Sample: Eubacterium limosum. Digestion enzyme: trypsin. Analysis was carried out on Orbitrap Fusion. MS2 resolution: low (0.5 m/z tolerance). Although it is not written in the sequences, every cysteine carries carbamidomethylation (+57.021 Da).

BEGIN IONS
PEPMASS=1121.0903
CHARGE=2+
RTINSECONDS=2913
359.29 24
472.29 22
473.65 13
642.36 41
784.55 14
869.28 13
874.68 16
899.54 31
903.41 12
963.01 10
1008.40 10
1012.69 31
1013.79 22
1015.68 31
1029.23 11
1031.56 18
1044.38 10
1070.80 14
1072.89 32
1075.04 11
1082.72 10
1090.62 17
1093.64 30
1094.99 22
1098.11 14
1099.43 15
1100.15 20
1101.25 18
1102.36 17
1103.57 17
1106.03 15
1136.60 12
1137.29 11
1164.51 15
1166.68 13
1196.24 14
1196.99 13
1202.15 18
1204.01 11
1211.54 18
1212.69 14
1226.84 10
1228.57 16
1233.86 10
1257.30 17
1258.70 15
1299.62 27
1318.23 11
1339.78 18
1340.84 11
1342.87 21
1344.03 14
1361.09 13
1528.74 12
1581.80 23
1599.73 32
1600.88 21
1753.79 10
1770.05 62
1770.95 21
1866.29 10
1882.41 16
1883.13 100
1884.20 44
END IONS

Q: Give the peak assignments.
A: y3 +PSR 359.29, y8 784.55, y9 +D 899.54, y10 +L 1012.69, y12 +TL 1226.84, y13 +L 1339.78, y17 1770.05, b10 1015.68, b13 +TLL 1342.87, b15 +DA 1528.74, b16 +A 1599.73, b19 +GLI 1883.13, b12-H2O 1211.54, b5 or y4 472.29, y6 or b7-H2O 642.36, b16-H2O or y15 1581.80, y10 isotope 1013.79, b12-H2O isotope 1212.69, y13 isotope 1340.84, b13 isotope 1344.03, b16 isotope 1600.88, y17 isotope 1770.95, b19 isotope 1884.20

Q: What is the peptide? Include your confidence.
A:
#1 DALGDGMEILTLLDAAGLIPSR [confident]

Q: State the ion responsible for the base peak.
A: That's b19 at m/z 1883.13, in other words the first 19 residues (DALGDGMEILTLLDAAGLI), charge 1+.

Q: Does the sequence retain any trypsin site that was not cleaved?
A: No.

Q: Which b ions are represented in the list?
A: b10, b13, b15, b16 and b19.